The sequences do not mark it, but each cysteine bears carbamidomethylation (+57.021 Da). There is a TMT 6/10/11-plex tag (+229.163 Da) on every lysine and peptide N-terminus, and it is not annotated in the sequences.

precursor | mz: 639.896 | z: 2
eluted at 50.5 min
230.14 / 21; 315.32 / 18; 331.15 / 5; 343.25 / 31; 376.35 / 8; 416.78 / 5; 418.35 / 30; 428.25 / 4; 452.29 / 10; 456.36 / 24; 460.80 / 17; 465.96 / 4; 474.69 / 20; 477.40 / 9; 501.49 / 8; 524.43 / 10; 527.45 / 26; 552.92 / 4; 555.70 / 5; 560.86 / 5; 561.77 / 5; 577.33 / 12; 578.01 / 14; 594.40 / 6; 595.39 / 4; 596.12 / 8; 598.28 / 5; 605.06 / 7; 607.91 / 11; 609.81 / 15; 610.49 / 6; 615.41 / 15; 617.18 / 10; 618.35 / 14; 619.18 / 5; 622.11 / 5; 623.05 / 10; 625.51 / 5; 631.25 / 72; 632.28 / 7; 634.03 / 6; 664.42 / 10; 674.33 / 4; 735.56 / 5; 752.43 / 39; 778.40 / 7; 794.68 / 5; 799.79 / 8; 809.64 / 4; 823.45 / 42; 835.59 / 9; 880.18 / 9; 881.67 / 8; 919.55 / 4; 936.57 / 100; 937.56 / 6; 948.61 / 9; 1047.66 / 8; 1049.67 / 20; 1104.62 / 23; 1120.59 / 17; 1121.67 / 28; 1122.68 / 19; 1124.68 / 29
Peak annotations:
mz,ion
331.15,y3
615.41,y6
752.43,y7
823.45,y8
936.57,y9
343.25,b1
456.36,b2
527.45,b3
664.42,b4
778.40,b5
835.59,b6
418.35,b6^2+
948.61,b7
1047.66,b8
524.43,b8^2+
1104.62,b9
598.28,y6-NH3
919.55,y9-NH3
315.32,a1
428.25,a2
631.25,p-H2O^2+
937.56,y9 iso1
Best hit: ILAHNGLVGR (prob. 0.99)
Modifications: only the fixed ones
Formula: C54[13C]4H100N17[15N]O14
Calculated mass: 1277.7771 Da
Intensity explained: 54%
Bonds covered: 9 of 9
Neutral mass: 1277.777 Da
Order not fixed by the main ion series: none

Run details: Organism: Homo sapiens. Experimental condition: fraction: 17. enzyme=trypsin. Note that the data were acquired on Orbitrap Fusion Lumos with CID fragmentation. Expect fragment mass errors of up to 0.5 m/z.